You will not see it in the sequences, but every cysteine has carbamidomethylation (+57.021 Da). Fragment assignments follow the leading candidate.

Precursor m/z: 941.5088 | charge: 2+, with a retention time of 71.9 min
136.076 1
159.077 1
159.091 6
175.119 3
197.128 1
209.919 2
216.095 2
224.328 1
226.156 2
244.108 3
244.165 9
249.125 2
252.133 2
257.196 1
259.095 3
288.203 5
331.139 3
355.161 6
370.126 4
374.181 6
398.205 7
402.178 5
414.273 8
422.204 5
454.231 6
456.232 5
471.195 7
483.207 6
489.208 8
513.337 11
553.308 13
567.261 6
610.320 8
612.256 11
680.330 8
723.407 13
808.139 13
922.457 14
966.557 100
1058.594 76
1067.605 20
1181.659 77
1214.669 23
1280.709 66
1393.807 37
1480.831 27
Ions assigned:
244.165  y2
414.273  y4
513.337  y5
966.557  y10
1067.605  y11
1181.659  y12
1280.709  y13
1393.807  y14
1480.831  y15
159.077  b2
216.095  b3
402.178  b4
489.208  b5
226.156  y2-H2O
471.195  b5-H2O
374.181  a4
244.108  internal GW
331.139  internal GWS
355.161  internal PAGE
454.231  internal PAGEV
159.091  imm W
Ranked matches:
1. SAGWSIVNTPAGEVVGLPK [99%]
Modified residues: none
Chemical formula: C85H136N22O26
Mass error: +1.8 ppm
Share of listed intensity explained: 64%
Bonds covered: 11 of 18
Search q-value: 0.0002
Protein: Eukaryotic translation initiation factor 3 subunit K (CHLRE_12g515650v5, A8JHW7)
Position in protein: 170-188
Organism: Chlamydomonas reinhardtii
Residues whose order the peaks leave open: S1-A2, P10-V14, G16-L17, P18-K19

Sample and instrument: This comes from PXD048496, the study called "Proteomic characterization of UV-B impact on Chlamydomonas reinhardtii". This one is from Chlamydomonas reinhardtii. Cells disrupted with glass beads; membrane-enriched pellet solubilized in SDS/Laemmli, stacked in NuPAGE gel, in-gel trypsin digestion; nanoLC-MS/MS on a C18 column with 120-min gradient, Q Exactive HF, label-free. Sample conditions: material: cells, membrane-enriched pellet; treatment: UV-B; time: 16 h; medium: High Salt Medium. Peptides were produced with trypsin as the protease. Recorded on Q Exactive HF.